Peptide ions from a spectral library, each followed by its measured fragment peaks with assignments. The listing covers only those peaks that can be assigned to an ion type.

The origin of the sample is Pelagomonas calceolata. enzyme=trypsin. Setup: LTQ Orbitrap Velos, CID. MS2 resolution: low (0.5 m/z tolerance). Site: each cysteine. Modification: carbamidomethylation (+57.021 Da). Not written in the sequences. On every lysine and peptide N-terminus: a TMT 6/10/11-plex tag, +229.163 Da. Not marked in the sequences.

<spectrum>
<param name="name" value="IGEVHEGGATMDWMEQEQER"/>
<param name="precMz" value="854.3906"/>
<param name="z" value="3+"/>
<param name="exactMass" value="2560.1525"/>
<mz>383.39 432.31 447.93 476.32 501.48 504.86 529.36 530.39 540.54 561.42 582.00 590.87 628.41 629.41 647.52 656.50 689.35 690.41 704.85 714.22 765.55 766.55 800.44 806.89 818.41 819.41 872.40 894.60 936.99 949.46 950.45 1001.31 1017.07 1065.62 1135.55 1136.53 1194.13 1250.53 1251.56 1381.57 1382.55 1482.74 1483.81 1667.83 1668.71</mz>
<intensity>18 7 19 13 5 32 30 5 29 7 69 15 27 7 11 10 14 5 7 100 19 8 5 10 28 15 5 7 10 22 13 10 11 8 28 15 8 23 14 12 7 7 6 7 5</intensity>
<assignment>"b5 2+" "y3" "b6 2+" "b7 2+" "a3" "b8 2+" "b3" "b3 isotope" "b9 2+" "y4" "b10-H2O 2+" "b10 2+" "b4" "b4 isotope" "b11-H2O 2+" "b11 2+" "y5" "y5 isotope" "b12-H2O 2+" "b12 2+" "b5" "b5 isotope" "y6-H2O" "b13 2+" "y6" "y6 isotope" "b14 2+" "b6" "b15 2+" "y7" "y7 isotope" "b16 2+" "y17 2+" "b17 2+" "y8" "y8 isotope" "b19 2+" "y9" "y9 isotope" "y10" "y10 isotope" "y11" "y11 isotope" "y14" "y14 isotope"</assignment>
</spectrum>
Certainty: 0.99